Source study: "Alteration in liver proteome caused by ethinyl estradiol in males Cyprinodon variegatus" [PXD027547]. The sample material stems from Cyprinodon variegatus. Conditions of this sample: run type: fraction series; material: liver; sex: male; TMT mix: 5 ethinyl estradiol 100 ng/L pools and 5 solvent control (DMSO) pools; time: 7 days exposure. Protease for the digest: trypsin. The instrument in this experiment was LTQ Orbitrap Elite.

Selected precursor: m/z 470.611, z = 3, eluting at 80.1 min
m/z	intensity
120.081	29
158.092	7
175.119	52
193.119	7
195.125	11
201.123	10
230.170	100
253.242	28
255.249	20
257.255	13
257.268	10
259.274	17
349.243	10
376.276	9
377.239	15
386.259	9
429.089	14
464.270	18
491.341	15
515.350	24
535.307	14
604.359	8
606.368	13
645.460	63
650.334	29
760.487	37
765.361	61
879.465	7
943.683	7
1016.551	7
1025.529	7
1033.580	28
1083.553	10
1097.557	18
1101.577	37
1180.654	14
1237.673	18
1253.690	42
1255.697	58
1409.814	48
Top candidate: [+229.1629]-FSADDIK[+229.1629]R (very strong, 99%)
Mods: a TMT 6/10/11-plex tag on the N-terminus and a TMT 6/10/11-plex tag on K7
Calculated monoisotopic mass: 1408.8080 Da
Bonds covered: 6 of 7
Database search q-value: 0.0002
Organism: Cyprinodon variegatus
Order not shown by the fragments: I6-K7
Fragment annotation: 230.17 [whole tag], 645.46 [y3], 765.36 [b5], 175.12 [y1], 1409.81 [p], 760.49 [y4], 120.08 [imm. F], 650.33 [b4], 1033.58 [y7], 515.35 [y2-17], 464.27 [b2], 377.24 [b1], 535.31 [b3], 349.24 [a1], 1016.55 [y7-17], 158.09 [y1-17]